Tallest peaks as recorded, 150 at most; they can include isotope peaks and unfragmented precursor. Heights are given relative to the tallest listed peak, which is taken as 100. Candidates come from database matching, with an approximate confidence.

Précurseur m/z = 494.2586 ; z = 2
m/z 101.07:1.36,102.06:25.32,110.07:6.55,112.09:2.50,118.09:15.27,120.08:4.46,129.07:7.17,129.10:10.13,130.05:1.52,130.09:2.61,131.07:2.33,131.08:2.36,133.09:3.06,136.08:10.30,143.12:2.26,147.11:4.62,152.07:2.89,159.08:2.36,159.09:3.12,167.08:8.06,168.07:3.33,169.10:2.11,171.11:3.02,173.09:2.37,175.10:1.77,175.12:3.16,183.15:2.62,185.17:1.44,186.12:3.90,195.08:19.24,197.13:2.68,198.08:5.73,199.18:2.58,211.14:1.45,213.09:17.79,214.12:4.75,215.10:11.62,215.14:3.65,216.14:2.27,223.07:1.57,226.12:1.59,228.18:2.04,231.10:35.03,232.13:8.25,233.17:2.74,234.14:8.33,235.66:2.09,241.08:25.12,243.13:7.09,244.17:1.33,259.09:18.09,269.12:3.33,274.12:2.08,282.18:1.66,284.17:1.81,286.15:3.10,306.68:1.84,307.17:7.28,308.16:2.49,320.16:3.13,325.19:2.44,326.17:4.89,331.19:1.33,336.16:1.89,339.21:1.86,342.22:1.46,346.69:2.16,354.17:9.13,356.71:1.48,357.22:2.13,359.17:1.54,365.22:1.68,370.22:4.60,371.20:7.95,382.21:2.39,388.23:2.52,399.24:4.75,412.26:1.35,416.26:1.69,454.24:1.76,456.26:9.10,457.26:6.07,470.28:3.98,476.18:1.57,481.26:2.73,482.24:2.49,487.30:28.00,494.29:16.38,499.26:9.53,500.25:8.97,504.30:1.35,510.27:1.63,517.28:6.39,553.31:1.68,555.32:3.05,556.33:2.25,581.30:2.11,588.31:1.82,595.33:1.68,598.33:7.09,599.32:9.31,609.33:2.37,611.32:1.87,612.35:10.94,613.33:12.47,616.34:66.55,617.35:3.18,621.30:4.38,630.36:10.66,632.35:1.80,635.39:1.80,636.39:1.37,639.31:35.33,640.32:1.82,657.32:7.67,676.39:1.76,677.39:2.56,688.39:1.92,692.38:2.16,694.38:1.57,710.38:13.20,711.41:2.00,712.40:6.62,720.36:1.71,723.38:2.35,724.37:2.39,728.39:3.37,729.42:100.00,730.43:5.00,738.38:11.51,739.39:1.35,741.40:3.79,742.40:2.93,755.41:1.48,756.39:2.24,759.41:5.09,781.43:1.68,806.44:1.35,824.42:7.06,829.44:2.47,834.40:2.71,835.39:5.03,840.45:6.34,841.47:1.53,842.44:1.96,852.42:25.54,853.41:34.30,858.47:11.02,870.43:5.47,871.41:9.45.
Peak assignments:
102.06 → a1
112.09 → R-NH3 immonium
118.09 → y1
214.12 → y2-H2O
215.10 → y2-NH3
215.14 → int. EL-CO
231.10 → a2
232.13 → y2
241.08 → b2-H2O
243.13 → int. EL
259.09 → b2
286.15 → int. ER
320.16 → b5-H2O++
331.19 → y3
354.17 → b3-H2O
356.71 → y6-NH3++
365.22 → y6++
370.22 → int. RVN
399.24 → int. LER
487.30 → y4
499.26 → int. ERVN
598.33 → y5-H2O
599.32 → y5-NH3
616.34 → y5
617.35 → y5 13C
639.31 → b5-H2O
640.32 → b5-H2O 13C
657.32 → b5
711.41 → y6-H2O
712.40 → y6-NH3
728.39 → a6
729.42 → y6
730.43 → y6 13C
738.38 → b6-H2O
756.39 → b6
840.45 → y7-H2O
842.44 → a7
852.42 → b7-H2O
853.41 → b7-NH3
858.47 → y7
870.43 → b7
Candidate: EELERVNV 99%
Formula: C41H70N12O16
Monoisotopic mass: 986.5033 Da
Intensity explained: 57%
Protein match: Cytochrome b-c1 complex subunit 8, mitochondrial (QCR8, P08525)
Location: 87-94
Organism: Saccharomyces cerevisiae
Precursor neutral mass: 986.503 Da
Residues the ladder does not order: none

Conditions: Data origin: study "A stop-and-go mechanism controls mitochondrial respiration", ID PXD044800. Sample: Saccharomyces cerevisiae. Experimental condition: material: mitochondria. Enzymatic digestion was performed using trypsin. Acquisition was done on Orbitrap Exploris 480.